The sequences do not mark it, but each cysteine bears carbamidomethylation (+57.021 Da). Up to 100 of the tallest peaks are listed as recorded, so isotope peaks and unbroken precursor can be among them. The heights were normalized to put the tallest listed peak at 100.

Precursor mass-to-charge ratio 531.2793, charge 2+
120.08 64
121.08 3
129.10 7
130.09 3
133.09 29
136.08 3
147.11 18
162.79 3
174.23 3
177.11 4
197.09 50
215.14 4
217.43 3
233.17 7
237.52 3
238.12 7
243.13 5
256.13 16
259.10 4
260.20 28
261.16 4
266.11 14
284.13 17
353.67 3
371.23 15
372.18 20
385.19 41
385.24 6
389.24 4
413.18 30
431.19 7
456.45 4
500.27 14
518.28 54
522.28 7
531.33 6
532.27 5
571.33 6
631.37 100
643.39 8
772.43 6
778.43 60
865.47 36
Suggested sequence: VN(-17.03)SFLEELK [0.75]; alternatively something unlisted [0.25]
What each peak is:
147.11	y1
260.20	y2
389.24	y3
518.28	y4
631.37	y5
778.43	y6
865.47	y7
197.09	b2
284.13	b3
431.19	b4
129.10	y1-18
130.09	y1-17
371.23	y3-18
500.27	y4-18
266.11	b3-18
413.18	b4-18
256.13	a3
522.28	prec-18^2+
215.14	internal LE-28
233.17	internal FL-28
243.13	internal LE
261.16	internal FL
372.18	internal LEE
120.08	imm. F
121.08	imm. F isotope

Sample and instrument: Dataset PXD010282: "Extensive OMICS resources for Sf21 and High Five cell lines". The study covers Spodoptera frugiperda and Trichoplusia ni. The sample: strain: High Five; material: cells; extract: tryptic peptides, high pH reversed-phase prefractionated; method: MaxQuant Andromeda peak list, HCD FTMS. Digestion of the proteins employed trypsin. Charge deconvolution was applied to those fragments whose charge was readable.